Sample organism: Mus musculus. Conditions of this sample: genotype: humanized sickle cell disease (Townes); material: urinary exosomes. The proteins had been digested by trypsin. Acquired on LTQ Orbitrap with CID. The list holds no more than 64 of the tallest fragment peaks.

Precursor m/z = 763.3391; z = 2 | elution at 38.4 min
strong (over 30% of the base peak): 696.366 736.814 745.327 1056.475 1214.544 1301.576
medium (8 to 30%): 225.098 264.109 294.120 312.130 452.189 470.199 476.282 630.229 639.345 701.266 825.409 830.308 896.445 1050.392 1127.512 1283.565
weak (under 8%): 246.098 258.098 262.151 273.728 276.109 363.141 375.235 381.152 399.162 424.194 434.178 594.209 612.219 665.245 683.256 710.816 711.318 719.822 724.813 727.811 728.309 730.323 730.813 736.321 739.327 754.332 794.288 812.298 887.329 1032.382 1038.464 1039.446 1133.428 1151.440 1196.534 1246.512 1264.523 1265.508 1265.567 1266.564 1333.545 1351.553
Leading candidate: SHSSAC(cam)AEGYTLSR
Confidence: high, 99%
Competing matches: -
Modifications: carbamidomethylation on C6
Chemical formula: C61H96N20O24S
Monoisotopic mass: 1524.6627 Da
Protein's organism: Mus musculus
Neutral mass: 1524.664 Da
Peak identities:
- 225.098: b(2)
- 262.151: y(2)
- 294.120: b(3)-H2O
- 312.130: b(3)
- 375.235: y(3)
- 381.152: b(4)-H2O
- 399.162: b(4)
- 452.189: b(5)-H2O
- 470.199: b(5)
- 476.282: y(4)
- 612.219: b(6)-H2O
- 630.229: b(6)
- 639.345: y(5)
- 683.256: b(7)-H2O
- 696.366: y(6)
- 701.266: b(7)
- 710.816: y(13)-H2O^2
- 711.318: y(13)-H2O^2 13C
- 719.822: y(13)^2
- 754.332: p-H2O^2
- 812.298: b(8)-H2O
- 825.409: y(7)
- 830.308: b(8)
- 887.329: b(9)
- 896.445: y(8)
- 1032.382: b(10)-H2O
- 1038.464: y(9)-H2O
- 1039.446: y(9)-NH3
- 1050.392: b(10)
- 1056.475: y(9)
- 1127.512: y(10)
- 1133.428: b(11)-H2O
- 1151.440: b(11)
- 1196.534: y(11)-H2O
- 1214.544: y(11)
- 1246.512: b(12)-H2O
- 1264.523: b(12)
- 1283.565: y(12)-H2O
- 1301.576: y(12)
- 1333.545: b(13)-H2O
- 1351.553: b(13)